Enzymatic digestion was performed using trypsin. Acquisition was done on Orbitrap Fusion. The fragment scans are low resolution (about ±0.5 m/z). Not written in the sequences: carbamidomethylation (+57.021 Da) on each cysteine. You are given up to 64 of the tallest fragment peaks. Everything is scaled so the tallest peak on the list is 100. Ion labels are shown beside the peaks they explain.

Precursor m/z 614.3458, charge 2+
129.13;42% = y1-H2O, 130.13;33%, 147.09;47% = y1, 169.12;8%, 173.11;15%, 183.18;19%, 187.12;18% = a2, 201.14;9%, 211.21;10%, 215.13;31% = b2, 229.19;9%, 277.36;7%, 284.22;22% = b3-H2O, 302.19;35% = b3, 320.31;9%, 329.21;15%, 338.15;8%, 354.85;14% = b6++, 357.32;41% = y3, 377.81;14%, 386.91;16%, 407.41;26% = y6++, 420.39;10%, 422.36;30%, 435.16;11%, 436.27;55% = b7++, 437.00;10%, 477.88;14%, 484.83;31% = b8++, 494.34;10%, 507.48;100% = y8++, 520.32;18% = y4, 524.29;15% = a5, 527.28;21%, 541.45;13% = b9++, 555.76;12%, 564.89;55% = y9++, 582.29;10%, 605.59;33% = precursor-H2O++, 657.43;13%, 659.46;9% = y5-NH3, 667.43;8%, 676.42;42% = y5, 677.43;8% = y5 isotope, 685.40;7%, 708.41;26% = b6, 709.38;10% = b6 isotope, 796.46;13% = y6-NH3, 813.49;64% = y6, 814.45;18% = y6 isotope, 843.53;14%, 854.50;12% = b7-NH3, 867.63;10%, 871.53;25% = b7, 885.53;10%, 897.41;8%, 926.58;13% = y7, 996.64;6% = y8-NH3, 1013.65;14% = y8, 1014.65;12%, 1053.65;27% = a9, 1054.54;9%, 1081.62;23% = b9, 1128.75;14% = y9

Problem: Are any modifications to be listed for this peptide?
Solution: No reportable modification.

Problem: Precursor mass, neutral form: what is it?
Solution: A neutral mass of 1226.677 Da follows from (m/z − 1.00728) × 2.

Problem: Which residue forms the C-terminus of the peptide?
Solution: That is lysine (K).

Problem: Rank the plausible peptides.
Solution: VDSLHRYPIK (99%)

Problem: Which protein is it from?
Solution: Mosc domain protein (MSMEG_0146, A0QNS4), residues 8 to 17.

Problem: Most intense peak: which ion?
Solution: m/z 507.48 = y8++; the last 8 residues (SLHRYPIK), charge 2+.